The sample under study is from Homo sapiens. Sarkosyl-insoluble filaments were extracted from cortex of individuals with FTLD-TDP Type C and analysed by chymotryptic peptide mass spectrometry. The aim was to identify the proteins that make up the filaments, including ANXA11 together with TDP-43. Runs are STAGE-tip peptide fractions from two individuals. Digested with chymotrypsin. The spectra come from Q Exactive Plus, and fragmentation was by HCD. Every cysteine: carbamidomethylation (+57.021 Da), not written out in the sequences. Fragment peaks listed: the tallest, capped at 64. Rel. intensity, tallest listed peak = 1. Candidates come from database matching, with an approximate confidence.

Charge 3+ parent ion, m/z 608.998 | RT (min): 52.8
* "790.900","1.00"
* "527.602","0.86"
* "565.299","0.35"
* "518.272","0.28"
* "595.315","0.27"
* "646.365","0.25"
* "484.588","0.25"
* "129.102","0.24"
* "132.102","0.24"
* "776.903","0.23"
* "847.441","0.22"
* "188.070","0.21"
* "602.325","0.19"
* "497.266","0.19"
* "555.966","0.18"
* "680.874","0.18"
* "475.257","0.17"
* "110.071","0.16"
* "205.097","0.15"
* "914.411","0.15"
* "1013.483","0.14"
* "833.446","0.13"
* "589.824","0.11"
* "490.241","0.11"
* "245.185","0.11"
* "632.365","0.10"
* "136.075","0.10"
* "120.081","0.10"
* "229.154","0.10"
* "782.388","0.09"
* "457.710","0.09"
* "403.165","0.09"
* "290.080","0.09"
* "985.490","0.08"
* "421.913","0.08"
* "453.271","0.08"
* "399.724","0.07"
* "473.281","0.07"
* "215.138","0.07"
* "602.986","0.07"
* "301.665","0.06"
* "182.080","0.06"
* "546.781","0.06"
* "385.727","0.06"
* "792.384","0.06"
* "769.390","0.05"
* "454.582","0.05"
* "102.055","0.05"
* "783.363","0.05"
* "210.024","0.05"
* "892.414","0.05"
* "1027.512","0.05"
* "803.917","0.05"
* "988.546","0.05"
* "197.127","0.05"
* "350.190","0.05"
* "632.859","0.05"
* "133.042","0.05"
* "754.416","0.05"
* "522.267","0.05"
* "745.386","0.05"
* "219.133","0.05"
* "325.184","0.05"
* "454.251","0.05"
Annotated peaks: 132.10 = y1 +L, 245.19 = y2 +L, 473.28 = b4, 602.33 = b5 +E, 301.67 = b5^2, 350.19 = b6^2 +P, 399.72 = b7^2 +V, 589.82 = b10^2 +SRH, 646.37 = b11^2 +L, 790.90 = b13^2 +CE, 847.44 = b14^2 +L, 782.39 = b13-17^2, 602.99 = precursor-18^3, 403.17 = int. LCE, 102.06 = immonium E, 110.07 = immonium H, 133.04 = immonium C(cam)
Putative peptide: RTSKEPVSRHLCELL
ID confidence: 99%
Modified residues: only the fixed ones
Molecular formula: C77H133N25O24S
Share of listed intensity explained: 33%
Bond coverage: 8 of 14
Taxon: Homo sapiens
Observed mass: 1823.972 Da
Stretches of unproven order: R1-K4, S8-H10, C12-E13